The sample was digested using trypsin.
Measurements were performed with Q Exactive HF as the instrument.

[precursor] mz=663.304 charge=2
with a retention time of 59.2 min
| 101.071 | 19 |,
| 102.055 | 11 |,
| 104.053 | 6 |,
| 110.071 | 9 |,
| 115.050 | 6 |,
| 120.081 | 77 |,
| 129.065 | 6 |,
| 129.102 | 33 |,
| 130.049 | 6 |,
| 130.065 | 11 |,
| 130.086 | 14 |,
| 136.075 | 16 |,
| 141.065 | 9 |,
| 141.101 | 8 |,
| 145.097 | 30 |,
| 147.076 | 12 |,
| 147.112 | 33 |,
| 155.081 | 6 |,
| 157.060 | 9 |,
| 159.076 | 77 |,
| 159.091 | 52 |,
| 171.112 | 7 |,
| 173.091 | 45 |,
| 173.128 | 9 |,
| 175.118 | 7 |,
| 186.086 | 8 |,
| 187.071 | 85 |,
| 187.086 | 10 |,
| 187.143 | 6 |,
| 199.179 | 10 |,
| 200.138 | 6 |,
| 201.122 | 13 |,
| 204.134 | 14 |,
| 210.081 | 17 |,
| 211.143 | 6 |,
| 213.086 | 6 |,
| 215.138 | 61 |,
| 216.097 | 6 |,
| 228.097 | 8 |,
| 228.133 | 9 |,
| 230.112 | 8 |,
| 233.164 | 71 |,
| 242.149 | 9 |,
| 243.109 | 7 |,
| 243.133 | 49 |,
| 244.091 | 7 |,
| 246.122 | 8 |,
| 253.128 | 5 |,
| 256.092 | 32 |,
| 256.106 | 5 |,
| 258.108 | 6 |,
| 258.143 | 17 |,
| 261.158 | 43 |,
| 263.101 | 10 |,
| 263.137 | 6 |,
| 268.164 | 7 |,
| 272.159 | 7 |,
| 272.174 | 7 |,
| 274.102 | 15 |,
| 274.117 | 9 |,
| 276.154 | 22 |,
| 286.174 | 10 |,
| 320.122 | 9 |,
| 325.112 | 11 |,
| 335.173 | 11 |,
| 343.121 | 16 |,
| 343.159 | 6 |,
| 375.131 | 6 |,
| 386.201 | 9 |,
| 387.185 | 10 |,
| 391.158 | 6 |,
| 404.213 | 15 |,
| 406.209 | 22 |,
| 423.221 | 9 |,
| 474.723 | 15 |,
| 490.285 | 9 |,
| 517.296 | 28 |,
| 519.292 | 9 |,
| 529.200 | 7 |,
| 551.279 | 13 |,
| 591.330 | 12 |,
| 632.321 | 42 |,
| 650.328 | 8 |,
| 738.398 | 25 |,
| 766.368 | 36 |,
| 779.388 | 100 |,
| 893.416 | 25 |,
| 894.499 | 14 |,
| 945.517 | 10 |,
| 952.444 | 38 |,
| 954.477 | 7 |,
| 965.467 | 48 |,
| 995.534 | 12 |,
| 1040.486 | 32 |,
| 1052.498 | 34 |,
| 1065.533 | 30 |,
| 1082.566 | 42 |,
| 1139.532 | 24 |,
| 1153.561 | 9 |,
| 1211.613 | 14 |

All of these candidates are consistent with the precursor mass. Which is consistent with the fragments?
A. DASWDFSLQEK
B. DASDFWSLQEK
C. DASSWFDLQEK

Best fit: C
Count the b and y ions that match: 8 for A, 8 for B and 11 for C.

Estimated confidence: 99%
Assigned peaks: 101.071 [imm. Q], 102.055 [imm. E], 120.081 [imm. F], 129.102 [y1-H2O+], 130.086 [y1-NH3+], 147.112 [y1+], 159.076 [a2+], 159.091 [imm. W], 187.071 [b2+], 230.112 [int(QE-CO)], 242.149 [int(LQ)], 246.122 [int(SW-CO)], 256.092 [b3-H2O+], 256.106 [int(SW-H2O)], 258.108 [int(QE)], 258.143 [y2-H2O+], 263.101 [int(FD)], 274.102 [b3+], 274.117 [int(SW)], 276.154 [y2+], 343.121 [b4-H2O+], 386.201 [y3-H2O+], 387.185 [y3-NH3+], 404.213 [y3+], 474.723 [y7-NH3++], 517.296 [y4+], 529.200 [b5-H2O+], 632.321 [y5+], 779.388 [y6+], 965.467 [y7+], 1052.498 [y8+], 1139.532 [y9+]